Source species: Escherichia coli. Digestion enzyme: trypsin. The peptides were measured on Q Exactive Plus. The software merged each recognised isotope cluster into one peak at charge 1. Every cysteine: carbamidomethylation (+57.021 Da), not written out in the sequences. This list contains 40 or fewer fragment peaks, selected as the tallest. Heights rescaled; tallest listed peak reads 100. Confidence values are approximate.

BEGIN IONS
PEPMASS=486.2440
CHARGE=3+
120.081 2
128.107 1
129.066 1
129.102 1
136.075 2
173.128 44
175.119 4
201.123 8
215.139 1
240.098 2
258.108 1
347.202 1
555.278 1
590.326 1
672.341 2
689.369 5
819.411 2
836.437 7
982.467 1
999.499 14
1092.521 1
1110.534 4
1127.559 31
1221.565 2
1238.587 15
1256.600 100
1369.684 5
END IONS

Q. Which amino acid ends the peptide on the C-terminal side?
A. Arginine, written R.

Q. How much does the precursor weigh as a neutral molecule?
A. In daltons, 1455.710, from (m/z − 1.00728) × 3.

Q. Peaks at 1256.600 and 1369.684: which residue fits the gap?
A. Between the peaks lies a gap of 113.084, matching leucine or isoleucine (L/I), for which the residue mass is 113.084.

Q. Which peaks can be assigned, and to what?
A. y1 at 175.119 | y3 at 347.202 | y6 at 689.369 | y7 at 836.437 | y8 at 999.499 | y9 at 1127.559 | y10 at 1256.600 | y11 at 1369.684 | b2 at 201.123 | y6-NH3 at 672.341 | y7-NH3 at 819.411 | y8-NH3 at 982.467 | y9-H2O++ at 555.278 | y10-H2O at 1238.587 | a2 at 173.128 | int(EQ-H2O) at 240.098 | int(EQ) at 258.108 | Imm-F at 120.081 | Imm-Y at 136.075

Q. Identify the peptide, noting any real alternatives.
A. SLEQYFGRETAR (confident, 99%)